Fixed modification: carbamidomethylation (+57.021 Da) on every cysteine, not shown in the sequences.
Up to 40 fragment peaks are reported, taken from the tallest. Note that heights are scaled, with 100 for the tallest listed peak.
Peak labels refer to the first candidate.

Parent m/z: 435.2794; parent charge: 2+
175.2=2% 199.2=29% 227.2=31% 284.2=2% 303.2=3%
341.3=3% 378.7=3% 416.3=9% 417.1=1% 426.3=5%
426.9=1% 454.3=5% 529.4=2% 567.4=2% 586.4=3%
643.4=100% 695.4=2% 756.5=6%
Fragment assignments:
175.2	y1+
303.2	y2+
416.3	y3+
529.4	y4+
586.4	y5+
643.4	y6+
756.5	y7+
378.7	y7++
227.2	b2+
284.2	b3+
341.3	b4+
454.3	b5+
567.4	b6+
695.4	b7+
199.2	a2+
417.1	y3+ isotope
Plausible peptides: {"ILGGLLQR": "firm"}
Formula: C39H72N12O10; Error: -6.0 ppm; Explained intensity: 97%; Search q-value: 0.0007; From protein: F-ATPase gamma subunit (AB1Y20_023323, A0AB34JGA5); Organism: Prymnesium parvum; Precursor neutral mass: 868.544 Da; Order not shown by the fragments: none

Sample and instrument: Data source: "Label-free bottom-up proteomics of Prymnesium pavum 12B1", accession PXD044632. organism=Prymnesium parvum. Cleaved with trypsin. Mass spectrometer Orbitrap Fusion, fragmentation CID. Low-resolution MS/MS; allow 0.5 m/z on fragment masses.